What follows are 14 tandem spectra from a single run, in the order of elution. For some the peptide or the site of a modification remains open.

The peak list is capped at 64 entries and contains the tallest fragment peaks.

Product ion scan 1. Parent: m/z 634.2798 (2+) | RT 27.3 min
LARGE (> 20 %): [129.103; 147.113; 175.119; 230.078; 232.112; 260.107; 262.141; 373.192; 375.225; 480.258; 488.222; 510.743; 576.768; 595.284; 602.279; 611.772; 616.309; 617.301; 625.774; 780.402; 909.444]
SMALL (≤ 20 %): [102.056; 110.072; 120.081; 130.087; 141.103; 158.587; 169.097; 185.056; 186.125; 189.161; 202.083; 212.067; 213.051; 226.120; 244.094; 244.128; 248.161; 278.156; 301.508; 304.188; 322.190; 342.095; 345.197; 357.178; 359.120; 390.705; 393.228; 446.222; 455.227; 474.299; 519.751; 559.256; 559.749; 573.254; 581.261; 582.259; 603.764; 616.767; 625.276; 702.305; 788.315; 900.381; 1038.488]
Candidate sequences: {"DNEEK[+57.0215]DSAFR": "moderate"}
Assigned peaks: y5 at 595.284, y6 at 780.402, b2 at 230.078, y7 at 909.444, y4 at 480.258, y1 at 175.119, parent-NH3^2 at 625.774, y9^2 at 576.768, y8-H2O^2 at 510.743, b3 at 359.120, y8 at 1038.488, parent-H2O^2 at 625.276, y8^2 at 519.751, a2 at 202.083, y2 at 322.190, y7-H2O^2 at 446.222, b3-NH3 at 342.095, b2-H2O at 212.067, imm E at 102.056, b2-NH3 at 213.051, y6^2 at 390.705, y3 at 393.228, y7^2 at 455.227, b6 at 788.315, imm F at 120.081

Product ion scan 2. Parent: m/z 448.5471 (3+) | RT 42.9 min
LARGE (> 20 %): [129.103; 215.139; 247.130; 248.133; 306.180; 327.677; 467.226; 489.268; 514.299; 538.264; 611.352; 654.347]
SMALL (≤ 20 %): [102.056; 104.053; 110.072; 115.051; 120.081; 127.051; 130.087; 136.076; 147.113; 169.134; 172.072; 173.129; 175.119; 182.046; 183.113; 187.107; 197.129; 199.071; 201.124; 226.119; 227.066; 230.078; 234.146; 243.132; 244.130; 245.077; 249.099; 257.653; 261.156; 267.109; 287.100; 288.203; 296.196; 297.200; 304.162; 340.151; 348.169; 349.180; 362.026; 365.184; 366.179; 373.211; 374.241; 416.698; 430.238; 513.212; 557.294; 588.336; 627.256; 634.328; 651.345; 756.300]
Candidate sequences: {"EHVM[+15.9949]NEVDINK": "very strong"}
Assigned peaks: y1-H2O at 129.103, y4 at 489.268, y1 at 147.113, a1 at 102.056, y2 at 261.156, y5 at 588.336, b3 at 366.179, y1-NH3 at 130.087, b2 at 267.109, b5 at 627.256, b4 at 513.212, b2-H2O at 249.099, y3 at 374.241, b3-H2O at 348.169, y2-NH3 at 244.130, imm H at 110.072, imm M at 104.053, b6 at 756.300

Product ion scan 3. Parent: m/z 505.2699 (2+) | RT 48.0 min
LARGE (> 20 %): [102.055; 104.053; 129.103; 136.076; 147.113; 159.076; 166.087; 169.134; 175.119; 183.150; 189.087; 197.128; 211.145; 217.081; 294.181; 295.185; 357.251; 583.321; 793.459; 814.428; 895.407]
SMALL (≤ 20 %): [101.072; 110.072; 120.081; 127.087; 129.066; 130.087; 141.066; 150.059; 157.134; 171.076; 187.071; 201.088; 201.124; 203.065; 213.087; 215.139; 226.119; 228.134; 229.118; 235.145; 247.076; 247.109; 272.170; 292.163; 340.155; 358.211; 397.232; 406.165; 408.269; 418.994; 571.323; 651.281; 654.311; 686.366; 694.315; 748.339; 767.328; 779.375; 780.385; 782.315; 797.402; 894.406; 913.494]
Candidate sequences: {"SEPLPQNPK": "strong"}
Assigned peaks: y5 at 583.321, y1-H2O at 129.103, y1 at 147.113, a2 at 189.087, imm E at 102.055, y7 at 793.459, b2 at 217.081, y1-NH3 at 130.087, y5^2 at 292.163, y7^2 at 397.232, y3 at 358.211, imm Q at 101.072

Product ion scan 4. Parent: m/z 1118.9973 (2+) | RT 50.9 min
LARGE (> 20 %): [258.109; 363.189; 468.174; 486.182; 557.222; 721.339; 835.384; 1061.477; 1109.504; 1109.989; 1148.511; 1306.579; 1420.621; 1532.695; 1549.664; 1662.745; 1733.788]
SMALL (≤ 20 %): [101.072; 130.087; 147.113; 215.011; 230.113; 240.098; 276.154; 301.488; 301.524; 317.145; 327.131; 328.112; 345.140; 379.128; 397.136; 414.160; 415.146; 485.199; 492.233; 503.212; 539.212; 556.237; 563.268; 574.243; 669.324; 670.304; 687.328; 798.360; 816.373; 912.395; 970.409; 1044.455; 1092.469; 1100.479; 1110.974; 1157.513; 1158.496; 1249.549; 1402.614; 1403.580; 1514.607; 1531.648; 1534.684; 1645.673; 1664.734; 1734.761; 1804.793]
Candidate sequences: {"QESSAALENGTSPENGTAESEK isolated at M+1": "very strong"}
Assigned peaks: y10 at 1061.477, y15 at 1549.664, b6-NH3 at 557.222, y11 at 1148.511, parent-NH3^2 at 1109.989, y14 at 1420.621, y13 at 1306.579, parent-H2O^2 at 1109.504, b5-NH3 at 486.182, y3 at 363.189, y16 at 1662.745, b2 at 258.109, y7 at 721.339, y8 at 835.384, y17 at 1733.788, y5 at 563.268, b6 at 574.243, b7-NH3 at 670.304, y12 at 1249.549, y4 at 492.233, b5-H2O at 485.199, a2 at 230.113, b7 at 687.328, y15-H2O at 1531.648, b6-H2O at 556.237, y1 at 147.113, y14-NH3 at 1403.580, b8 at 816.373, b3 at 345.140, b8-H2O at 798.360, b5 at 503.212, b4-H2O at 414.160, b7-H2O at 669.324, b12-H2O at 1157.513, y10-NH3 at 1044.455, a3 at 317.145, a1 at 101.072, b10-NH3 at 970.409, b3-H2O at 327.131, b3-NH3 at 328.112, y14-H2O at 1402.614, b12-NH3 at 1158.496, b2-H2O at 240.098, y2 at 276.154, b9-H2O at 912.395, y1-NH3 at 130.087, b4-NH3 at 415.146

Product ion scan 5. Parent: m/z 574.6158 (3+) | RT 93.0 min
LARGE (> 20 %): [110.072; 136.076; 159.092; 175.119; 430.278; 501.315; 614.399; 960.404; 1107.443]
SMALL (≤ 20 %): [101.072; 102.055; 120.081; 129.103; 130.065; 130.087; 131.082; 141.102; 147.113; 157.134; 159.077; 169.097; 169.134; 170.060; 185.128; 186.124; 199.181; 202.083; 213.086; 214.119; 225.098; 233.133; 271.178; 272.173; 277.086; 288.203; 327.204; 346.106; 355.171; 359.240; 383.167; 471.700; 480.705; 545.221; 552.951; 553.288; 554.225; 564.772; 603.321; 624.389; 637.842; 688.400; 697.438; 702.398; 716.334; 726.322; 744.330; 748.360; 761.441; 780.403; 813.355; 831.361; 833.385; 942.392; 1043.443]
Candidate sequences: {"SASHPTYSEM[+15.9949]IAAAIR isolated at M+1": "very strong"}
Assigned peaks: y5 at 501.315, y4 at 430.278, y6 at 614.399, imm H at 110.072, b9 at 960.404, y1 at 175.119, b10 at 1107.443, imm Y at 136.076, b4 at 383.167, y3 at 359.240, b7 at 744.330, b10-H2O^2 at 545.221, AAA internal at 214.119, b8 at 831.361, b8-H2O at 813.355, b9-H2O at 942.392, y7-CH4SO at 697.438, y7 at 761.441, b7-H2O at 726.322, a4 at 355.171, b10^2 at 554.225, imm E at 102.055, parent-CH4SO^3+i at 553.288, a2 at 131.082, EM[+15.9949] internal at 277.086, parent-CH4SO^3 at 552.951, b2 at 159.077, IAAA internal at 327.204, b9-H2O^2 at 471.700, a7 at 716.334, SH internal at 225.098, IA-CO internal at 157.134, y2-NH3 at 271.178, IA internal at 185.128, b10-CH4SO at 1043.443, y2 at 288.203, b9^2 at 480.705

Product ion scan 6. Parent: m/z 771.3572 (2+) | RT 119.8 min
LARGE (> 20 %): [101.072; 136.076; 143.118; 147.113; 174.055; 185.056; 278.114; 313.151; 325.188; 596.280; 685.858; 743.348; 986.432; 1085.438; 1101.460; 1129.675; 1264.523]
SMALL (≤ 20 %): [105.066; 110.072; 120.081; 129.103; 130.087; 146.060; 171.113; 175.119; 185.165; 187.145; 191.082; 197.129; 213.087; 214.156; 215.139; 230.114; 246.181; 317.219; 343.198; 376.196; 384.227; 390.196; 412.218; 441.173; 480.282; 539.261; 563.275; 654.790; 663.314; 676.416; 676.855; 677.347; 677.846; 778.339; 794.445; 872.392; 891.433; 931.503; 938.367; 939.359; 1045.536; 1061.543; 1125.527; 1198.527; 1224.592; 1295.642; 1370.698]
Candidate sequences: {"LTQIFC[+57.0215]DSWNEK isolated at M+1": "very strong"}
Assigned peaks: y8 at 1085.438, y1 at 147.113, b3-H2O at 325.188, imm Q at 101.072, y7 at 938.367, y1-H2O at 129.103, b3 at 343.198, y9 at 1198.527, imm F at 120.081, b2-H2O at 197.129, y1-NH3 at 130.087, y5 at 663.314, b2 at 215.139, y3 at 390.196, y10-H2O^2 at 654.790, y6 at 778.339, a2 at 187.145

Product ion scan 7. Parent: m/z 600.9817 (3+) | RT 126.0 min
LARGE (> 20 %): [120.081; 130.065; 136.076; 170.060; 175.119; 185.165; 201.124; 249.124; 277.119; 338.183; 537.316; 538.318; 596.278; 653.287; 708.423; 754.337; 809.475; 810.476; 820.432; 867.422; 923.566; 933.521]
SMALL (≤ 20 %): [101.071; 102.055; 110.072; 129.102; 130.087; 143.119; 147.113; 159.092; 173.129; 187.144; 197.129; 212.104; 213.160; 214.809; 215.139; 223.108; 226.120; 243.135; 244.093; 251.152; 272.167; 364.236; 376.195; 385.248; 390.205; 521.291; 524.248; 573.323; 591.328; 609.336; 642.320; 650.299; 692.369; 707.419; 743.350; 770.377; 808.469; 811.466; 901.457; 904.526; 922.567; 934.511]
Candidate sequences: {"LHLGSTPNLLTEADYR isolated at M+1": "very strong"}
Assigned peaks: y6 at 754.337, y2 at 338.183, b8 at 820.432, imm Y at 136.076, y1 at 175.119, y7 at 867.422, b9 at 933.521, y5 at 653.287, b2 at 251.152, b6 at 609.336, imm H at 110.072, b6-H2O at 591.328, y4 at 524.248, imm E at 102.055, b3 at 364.236

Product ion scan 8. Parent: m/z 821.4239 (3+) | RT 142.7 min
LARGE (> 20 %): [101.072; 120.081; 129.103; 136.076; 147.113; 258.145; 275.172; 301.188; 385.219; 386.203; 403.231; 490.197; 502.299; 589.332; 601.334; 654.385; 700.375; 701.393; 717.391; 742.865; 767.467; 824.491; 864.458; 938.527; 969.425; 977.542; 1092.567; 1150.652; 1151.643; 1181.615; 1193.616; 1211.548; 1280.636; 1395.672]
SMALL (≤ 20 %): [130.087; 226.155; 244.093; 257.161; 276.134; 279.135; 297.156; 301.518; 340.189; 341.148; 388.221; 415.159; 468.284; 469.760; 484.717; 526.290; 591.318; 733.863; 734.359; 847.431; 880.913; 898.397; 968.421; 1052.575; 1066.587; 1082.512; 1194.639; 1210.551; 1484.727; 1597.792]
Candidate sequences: {"KPELSVLGNQDSTDLFQSVQQK isolated at M+1": "very strong"}
Assigned peaks: y7 at 864.458, y5 at 589.332, b7 at 767.467, y6 at 717.391, b6 at 654.385, y9 at 1092.567, y3 at 403.231, y3-NH3 at 386.203, b9 at 938.527, y8 at 977.542, y1-H2O at 129.103, y3-H2O at 385.219, b8 at 824.491, imm F at 120.081, b14^2 at 742.865, y4 at 502.299, y1 at 147.113, y2 at 275.172, imm Q at 101.072, y2-NH3 at 258.145, y10 at 1193.616, y11 at 1280.636, b11 at 1181.615, y12 at 1395.672, b11^2 at 591.318, b10 at 1066.587, QD internal at 244.093, b4 at 468.284, b14 at 1484.727, y2-H2O at 257.161, FQ internal at 276.134, b2 at 226.155, GNQD internal at 415.159, PEL internal at 340.189, y7-NH3 at 847.431, y1-NH3 at 130.087, b14-NH3^2 at 734.359, b14-H2O^2 at 733.863, PELSV internal at 526.290, b15 at 1597.792

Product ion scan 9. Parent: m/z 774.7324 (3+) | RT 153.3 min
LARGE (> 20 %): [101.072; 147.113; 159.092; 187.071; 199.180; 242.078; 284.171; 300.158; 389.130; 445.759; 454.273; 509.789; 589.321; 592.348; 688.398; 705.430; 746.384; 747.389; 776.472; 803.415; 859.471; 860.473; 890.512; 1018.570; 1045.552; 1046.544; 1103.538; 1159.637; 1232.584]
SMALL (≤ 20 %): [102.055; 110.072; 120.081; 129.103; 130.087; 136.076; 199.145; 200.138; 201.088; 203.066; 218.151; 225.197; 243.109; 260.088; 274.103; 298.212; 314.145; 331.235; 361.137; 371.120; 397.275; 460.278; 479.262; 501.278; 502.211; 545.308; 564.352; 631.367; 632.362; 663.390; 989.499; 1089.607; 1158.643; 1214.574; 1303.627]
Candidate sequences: {"LIDHLLANQAEGGWDVEEIAK isolated at M+1": "very strong"}
Assigned peaks: y10 at 1103.538, y7 at 803.415, imm W at 159.092, b7 at 776.472, y11 at 1232.584, EG internal at 187.071, b6 at 705.430, b8 at 890.512, b9^2 at 509.789, b5 at 592.348, y1 at 147.113, imm Q at 101.072, b8^2 at 445.759, y5 at 589.321, a2 at 199.180, b9 at 1018.570, b4 at 479.262, y2 at 218.151, y8 at 989.499, y4 at 460.278, imm H at 110.072, y12 at 1303.627, imm E at 102.055, y1-H2O at 129.103, b10 at 1089.607, b9-NH3^2 at 501.278, y11-H2O at 1214.574, y3 at 331.235, y2-H2O at 200.138, b10^2 at 545.308, y1-NH3 at 130.087, NQ internal at 243.109, LLA internal at 298.212, ANQ internal at 314.145, a5 at 564.352, AE internal at 201.088

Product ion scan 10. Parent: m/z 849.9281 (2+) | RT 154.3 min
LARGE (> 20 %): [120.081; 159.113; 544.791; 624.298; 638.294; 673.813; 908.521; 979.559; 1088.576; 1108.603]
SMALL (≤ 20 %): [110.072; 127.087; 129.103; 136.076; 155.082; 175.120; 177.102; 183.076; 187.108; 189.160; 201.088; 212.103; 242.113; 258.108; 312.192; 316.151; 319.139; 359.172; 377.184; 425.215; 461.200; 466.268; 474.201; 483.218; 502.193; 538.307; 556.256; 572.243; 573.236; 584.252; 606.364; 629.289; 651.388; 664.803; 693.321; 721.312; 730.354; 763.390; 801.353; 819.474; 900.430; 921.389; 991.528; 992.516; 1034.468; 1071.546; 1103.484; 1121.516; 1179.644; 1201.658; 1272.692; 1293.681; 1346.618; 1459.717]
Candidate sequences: {"EAGFNAEAGSLLLSYR isolated at M+1": "very strong"}
Assigned peaks: y9 at 979.559, y8 at 908.521, imm F at 120.081, y10 at 1108.603, y12 at 1293.681, y11 at 1179.644, y3 at 425.215, b6-H2O at 572.243, imm Y at 136.076, y1 at 175.120, b5-NH3 at 502.193, b3 at 258.108, b6-NH3 at 573.236, b2-H2O at 183.076, b2 at 201.088, y4 at 538.307, GFN internal at 319.139, y5 at 651.388

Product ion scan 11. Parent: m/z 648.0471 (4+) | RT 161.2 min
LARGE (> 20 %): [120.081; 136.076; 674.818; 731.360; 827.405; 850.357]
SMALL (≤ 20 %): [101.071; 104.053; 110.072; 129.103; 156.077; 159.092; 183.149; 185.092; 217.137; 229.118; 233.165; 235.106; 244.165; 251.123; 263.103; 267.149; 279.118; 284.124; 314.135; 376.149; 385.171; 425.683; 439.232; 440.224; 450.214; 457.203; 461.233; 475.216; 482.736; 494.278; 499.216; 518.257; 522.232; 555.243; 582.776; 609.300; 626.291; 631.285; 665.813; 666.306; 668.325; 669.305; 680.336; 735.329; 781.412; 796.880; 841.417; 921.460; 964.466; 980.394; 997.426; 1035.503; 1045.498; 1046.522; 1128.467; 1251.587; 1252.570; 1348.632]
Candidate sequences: {"DK[+57.0215]SSPYDFMLPSEAHFADYVGR": "moderate"}
Assigned peaks: y12^2 at 674.818, imm F at 120.081, b7 at 850.357, y7 at 827.405, y13^2 at 731.360, imm Y at 136.076, b8 at 997.426, y8 at 964.466, y6 at 680.336, imm M at 104.053, y11^2 at 626.291, y12^3 at 450.214, imm H at 110.072, b4 at 475.216, b9 at 1128.467, y8^2 at 482.736, PSEAH internal at 522.232, y12 at 1348.632, PSEA internal at 385.171, y9 at 1035.503, b2-NH3 at 284.124, y5 at 609.300, b8^2 at 499.216, PYD internal at 376.149, b4-H2O at 457.203, PSE internal at 314.135, SP internal at 185.092, y12-NH3^2 at 666.306, b7^2 at 425.683, DF internal at 263.103, y11 at 1251.587, b8-NH3 at 980.394, y12-H2O^2 at 665.813, y10^2 at 582.776, y14^2 at 796.880, y9^2 at 518.257, b6 at 735.329, DF-CO internal at 235.106, b5-NH3 at 555.243, FM-CO internal at 251.123, FM internal at 279.118

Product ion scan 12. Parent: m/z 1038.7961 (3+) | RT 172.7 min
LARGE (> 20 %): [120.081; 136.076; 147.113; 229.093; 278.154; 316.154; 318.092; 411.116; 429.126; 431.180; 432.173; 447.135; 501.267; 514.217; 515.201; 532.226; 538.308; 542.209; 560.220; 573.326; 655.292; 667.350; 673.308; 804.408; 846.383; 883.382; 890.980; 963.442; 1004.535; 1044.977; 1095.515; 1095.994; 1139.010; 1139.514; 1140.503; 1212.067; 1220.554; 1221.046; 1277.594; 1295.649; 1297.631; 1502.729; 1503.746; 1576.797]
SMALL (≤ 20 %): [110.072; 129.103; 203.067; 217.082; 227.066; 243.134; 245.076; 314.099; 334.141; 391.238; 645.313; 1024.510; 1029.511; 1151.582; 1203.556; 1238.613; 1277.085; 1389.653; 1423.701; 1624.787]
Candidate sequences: {"EDSDLIYSTYGEDSNQGSFSIHEFLMK isolated at M+2": "very strong"}
Assigned peaks: y21^2+i at 1221.046, b5 at 560.220, b4-H2O at 429.126, y20^2+i at 1139.514, y21^2 at 1220.554, b5-H2O at 542.209, y6 at 804.408, y11 at 1295.649, b4 at 447.135, y20^2 at 1139.010, y17^2 at 963.442, a5 at 532.226, imm Y at 136.076, b6 at 673.308, y2 at 278.154, imm F at 120.081, y22^2+i at 1277.594, y1 at 147.113, y18^2 at 1044.977, DSDL internal at 431.180, y5 at 667.350, y4 at 538.308, y8 at 1004.535, DSD internal at 318.092, b6-H2O at 655.292, a6 at 645.313, imm H at 110.072, y9 at 1151.582, y14 at 1624.787, y10 at 1238.613, y3 at 391.238, y12 at 1423.701, y22^2 at 1277.085, a2 at 217.082, b2-H2O at 227.066, DS internal at 203.067, b2 at 245.076, b3-H2O at 314.099, y1-H2O at 129.103

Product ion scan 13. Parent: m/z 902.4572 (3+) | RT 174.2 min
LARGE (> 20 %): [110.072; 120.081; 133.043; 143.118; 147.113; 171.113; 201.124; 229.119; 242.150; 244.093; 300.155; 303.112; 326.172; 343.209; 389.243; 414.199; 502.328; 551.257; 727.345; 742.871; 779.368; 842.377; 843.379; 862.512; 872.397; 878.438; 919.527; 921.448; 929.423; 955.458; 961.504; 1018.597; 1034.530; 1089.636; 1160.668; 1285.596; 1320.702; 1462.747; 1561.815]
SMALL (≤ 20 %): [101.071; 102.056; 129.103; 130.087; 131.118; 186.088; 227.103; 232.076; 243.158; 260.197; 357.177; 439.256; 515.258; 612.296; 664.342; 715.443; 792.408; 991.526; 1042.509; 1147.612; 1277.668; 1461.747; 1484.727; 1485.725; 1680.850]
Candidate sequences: {"AVENPTSTEIQDVC[+57.0215]AAVGFNVLLEK isolated at M+1": "very strong"}
Assigned peaks: y8 at 919.527, AAV internal at 242.150, y9 at 1018.597, imm F at 120.081, y1 at 147.113, y10 at 1089.636, b2 at 171.113, y12 at 1320.702, C[+57.0215]AA internal at 303.112, b4 at 414.199, imm C(cam) at 133.043, b3 at 300.155, a2 at 143.118, y11 at 1160.668, b9 at 929.423, b12 at 1285.596, y3 at 389.243, y7 at 862.512, y4 at 502.328, b10 at 1042.509, IQD internal at 357.177, y1-H2O at 129.103, y1-NH3 at 130.087, imm E at 102.056, imm Q at 101.071, b6 at 612.296, y6 at 715.443

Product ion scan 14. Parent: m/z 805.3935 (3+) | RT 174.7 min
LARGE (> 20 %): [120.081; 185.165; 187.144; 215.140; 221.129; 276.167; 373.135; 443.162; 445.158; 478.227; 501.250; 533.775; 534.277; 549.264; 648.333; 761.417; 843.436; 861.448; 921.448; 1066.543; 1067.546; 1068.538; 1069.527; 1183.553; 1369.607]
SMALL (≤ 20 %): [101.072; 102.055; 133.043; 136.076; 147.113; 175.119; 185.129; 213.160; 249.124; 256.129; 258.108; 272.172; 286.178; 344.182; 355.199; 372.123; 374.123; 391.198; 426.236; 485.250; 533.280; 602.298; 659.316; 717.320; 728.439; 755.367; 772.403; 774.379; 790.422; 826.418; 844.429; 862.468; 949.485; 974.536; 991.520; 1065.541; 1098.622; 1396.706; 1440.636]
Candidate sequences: {"TFNGGTVLAIAGEDFC[+57.0215]IVASDTR": "very strong"}
Assigned peaks: y6 at 648.333, y2 at 276.167, imm F at 120.081, y5 at 549.264, y8 at 921.448, y7 at 761.417, y4 at 478.227, y12 at 1369.607, VL-CO internal at 185.165, a2 at 221.129, AGED internal at 373.135, b9 at 861.448, b9-H2O at 843.436, y10 at 1183.553, y1 at 175.119, b9-NH3 at 844.429, y13 at 1440.636, imm E at 102.055, VL internal at 213.160, imm C(cam) at 133.043, b2 at 249.124, b7-H2O at 659.316, y3 at 391.198, AGE internal at 258.108, b10 at 974.536, b8-H2O at 772.403, LA internal at 185.129

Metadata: The sample: organism: Gallus gallus; fraction: high-pH fraction 7. The peptides come from proteins digested with trypsin. Spectra were recorded on Q Exactive using HCD fragmentation.